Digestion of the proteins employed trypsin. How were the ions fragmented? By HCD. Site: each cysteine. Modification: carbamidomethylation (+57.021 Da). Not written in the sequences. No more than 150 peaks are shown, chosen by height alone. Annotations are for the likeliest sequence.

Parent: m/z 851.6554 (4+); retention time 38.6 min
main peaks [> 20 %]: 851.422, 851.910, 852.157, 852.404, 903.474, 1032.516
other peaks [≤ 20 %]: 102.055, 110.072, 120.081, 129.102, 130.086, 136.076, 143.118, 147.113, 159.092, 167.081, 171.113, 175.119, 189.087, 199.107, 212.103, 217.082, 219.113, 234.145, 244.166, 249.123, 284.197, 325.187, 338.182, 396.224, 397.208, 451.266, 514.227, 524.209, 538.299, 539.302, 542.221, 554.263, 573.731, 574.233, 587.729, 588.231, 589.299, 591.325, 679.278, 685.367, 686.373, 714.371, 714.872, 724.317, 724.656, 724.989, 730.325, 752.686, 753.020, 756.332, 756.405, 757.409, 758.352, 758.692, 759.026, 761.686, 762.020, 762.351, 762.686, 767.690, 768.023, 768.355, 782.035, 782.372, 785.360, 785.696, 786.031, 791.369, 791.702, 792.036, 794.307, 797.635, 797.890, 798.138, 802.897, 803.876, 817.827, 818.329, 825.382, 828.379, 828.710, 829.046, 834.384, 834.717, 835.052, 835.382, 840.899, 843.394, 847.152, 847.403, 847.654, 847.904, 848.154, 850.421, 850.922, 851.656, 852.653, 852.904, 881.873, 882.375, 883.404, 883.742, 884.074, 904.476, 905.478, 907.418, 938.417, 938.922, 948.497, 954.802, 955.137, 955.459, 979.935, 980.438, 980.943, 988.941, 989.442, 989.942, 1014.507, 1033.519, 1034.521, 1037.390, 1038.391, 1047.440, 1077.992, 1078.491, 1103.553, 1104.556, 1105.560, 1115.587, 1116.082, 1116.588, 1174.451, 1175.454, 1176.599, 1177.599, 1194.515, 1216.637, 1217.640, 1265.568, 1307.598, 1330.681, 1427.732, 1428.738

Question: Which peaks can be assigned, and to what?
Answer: {"175.12": "y1 +R", "338.18": "y2 +Y", "451.27": "y3 +L", "538.30": "y4 +S", "685.37": "y5 +F", "756.41": "y6 +A", "903.47": "y7 +F", "1032.52": "y8 +E", "1103.55": "y9 +A", "1216.64": "y10 +L", "1330.68": "y11 +N", "1427.73": "y12 +P", "714.37": "y12(2+)", "1115.59": "y19(2+)", "954.80": "y24(3+)", "797.64": "y27(4+) +TSH", "217.08": "b2 +TD", "542.22": "b5 +TSH", "679.28": "b6 +H", "794.31": "b7 +D", "1037.39": "b9 +QD", "1174.45": "b10 +H", "587.73": "b10(2+)", "817.83": "b14(2+)", "881.87": "b15(2+) +K", "938.42": "b16(2+) +I", "988.94": "b17(2+) +T", "767.69": "b20(3+) +PNL", "791.37": "b21(3+) +A", "834.38": "b22(3+) +E", "883.40": "b23(3+) +F", "1014.51": "y8-H2O", "524.21": "b5-H2O", "979.94": "b17-H2O(2+)", "189.09": "a2", "514.23": "a5", "847.15": "prec-H2O(4+)", "847.40": "prec-NH3(4+)", "851.66": "prec(4+)", "171.11": "internal-PT-CO", "199.11": "internal-PT", "212.10": "internal-PN", "219.11": "internal-FA", "249.12": "internal-TF", "325.19": "internal-PNL", "396.22": "internal-PNLA", "589.30": "internal-PTFN(deam)K", "102.06": "immonium E", "110.07": "immonium H", "120.08": "immonium F", "136.08": "immonium Y", "539.30": "y4 13C", "588.23": "b10(2+) 13C", "686.37": "y5 13C", "714.87": "y12(2+) 13C", "757.41": "y6 13C", "768.02": "b20(3+) 13C", "768.36": "b20(3+) 13C2", "791.70": "b21(3+) 13C", "792.04": "b21(3+) 13C2", "797.89": "y27(4+) 13C", "798.14": "y27(4+) 13C2", "818.33": "b14(2+) 13C", "834.72": "b22(3+) 13C", "835.05": "b22(3+) 13C2", "835.38": "b22(3+) 13C3", "847.65": "prec-NH3(4+) 13C", "847.90": "prec-NH3(4+) 13C2", "848.15": "prec-NH3(4+) 13C3", "851.91": "prec(4+) 13C", "852.16": "prec(4+) 13C2", "882.38": "b15(2+) 13C", "883.74": "b23(3+) 13C", "884.07": "b23(3+) 13C2", "904.48": "y7 13C", "905.48": "y7 13C2", "938.92": "b16(2+) 13C", "955.14": "y24(3+) 13C", "980.44": "b17-H2O(2+) 13C", "980.94": "b17-H2O(2+) 13C2", "989.44": "b17(2+) 13C", "989.94": "b17(2+) 13C2", "1033.52": "y8 13C", "1034.52": "y8 13C2", "1038.39": "b9 13C", "1104.56": "y9 13C", "1105.56": "y9 13C2", "1116.08": "y19(2+) 13C", "1116.59": "y19(2+) 13C2", "1175.45": "b10 13C", "1217.64": "y10 13C", "1428.74": "y12 13C"}

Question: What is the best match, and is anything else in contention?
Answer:
  TDTSHHDQDHPTFN(deam)KITPNLAEFAFSLYR (confident, 99%)